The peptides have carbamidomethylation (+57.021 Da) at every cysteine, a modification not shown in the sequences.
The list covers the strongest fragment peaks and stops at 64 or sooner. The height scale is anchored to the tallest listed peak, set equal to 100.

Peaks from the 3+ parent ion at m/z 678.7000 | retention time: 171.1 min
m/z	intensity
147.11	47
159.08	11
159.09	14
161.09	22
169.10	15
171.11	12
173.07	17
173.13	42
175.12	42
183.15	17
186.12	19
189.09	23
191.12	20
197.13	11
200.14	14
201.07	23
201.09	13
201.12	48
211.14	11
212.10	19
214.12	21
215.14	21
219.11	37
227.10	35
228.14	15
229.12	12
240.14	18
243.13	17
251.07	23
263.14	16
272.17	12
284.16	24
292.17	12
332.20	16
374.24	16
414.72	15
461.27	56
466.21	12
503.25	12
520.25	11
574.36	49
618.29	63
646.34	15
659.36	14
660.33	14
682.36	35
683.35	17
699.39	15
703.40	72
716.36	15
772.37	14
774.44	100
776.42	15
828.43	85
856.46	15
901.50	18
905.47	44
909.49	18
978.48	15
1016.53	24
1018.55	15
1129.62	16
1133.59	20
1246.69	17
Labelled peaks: y7 774.44, y6 703.40, y4 461.27, y5 574.36, y1 147.11, y8 905.47, b9 1016.53, b3-H2O 284.16, b2 189.09, a2 161.09, y10 1133.59, b8 901.50, y11 1246.69, b10 1129.62, y3 374.24, y9 1018.55, b6 660.33
Matches: {"TSLETQKLDLMAEISNLK": "99%"}
Mods: none
Chemical formula: C87H152N22O31S
Calculated mass: 2033.0715 Da
Mass error: +3.3 ppm
Protein: Liprin-beta-1 (PPFIBP1, Q86W92)
Protein positions: 163-180
Taxon: Homo sapiens

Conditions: The sample derives from Homo sapiens. The digest was prepared with trypsin. Fragmentation | HCD.